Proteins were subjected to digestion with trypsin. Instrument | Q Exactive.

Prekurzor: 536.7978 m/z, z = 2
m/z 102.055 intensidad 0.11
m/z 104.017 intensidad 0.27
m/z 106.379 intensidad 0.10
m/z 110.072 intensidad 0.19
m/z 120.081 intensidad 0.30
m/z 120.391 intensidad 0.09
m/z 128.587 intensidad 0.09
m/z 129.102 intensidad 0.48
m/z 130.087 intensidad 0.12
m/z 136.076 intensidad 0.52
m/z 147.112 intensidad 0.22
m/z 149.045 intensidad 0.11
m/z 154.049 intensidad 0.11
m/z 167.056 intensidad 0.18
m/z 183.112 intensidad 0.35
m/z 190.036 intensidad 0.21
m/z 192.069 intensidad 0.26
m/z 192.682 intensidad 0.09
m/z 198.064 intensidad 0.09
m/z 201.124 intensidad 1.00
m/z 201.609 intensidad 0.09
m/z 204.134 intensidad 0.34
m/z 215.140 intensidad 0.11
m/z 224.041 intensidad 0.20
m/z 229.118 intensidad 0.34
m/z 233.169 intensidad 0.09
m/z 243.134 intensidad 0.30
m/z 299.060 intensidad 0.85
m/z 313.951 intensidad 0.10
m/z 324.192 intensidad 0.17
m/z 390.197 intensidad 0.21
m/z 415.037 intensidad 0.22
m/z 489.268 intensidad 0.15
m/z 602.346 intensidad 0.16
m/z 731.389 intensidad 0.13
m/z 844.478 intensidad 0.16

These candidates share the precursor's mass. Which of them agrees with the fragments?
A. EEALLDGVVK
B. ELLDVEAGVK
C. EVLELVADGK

(C)
Matched b and y ions: 1 for A, 3 for B and 8 for C.

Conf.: confident, 99%
Fragment assignments: {"a(2)": 201.124, "y(1)-18": 129.102, "y(2)": 204.134, "b(2)": 229.118, "y(1)": 147.112, "y(4)": 390.197, "b(3)-18": 324.192, "y(8)": 844.478, "y(6)": 602.346, "y(5)": 489.268, "y(7)": 731.389, "y(1)-17": 130.087, "a(1)": 102.055}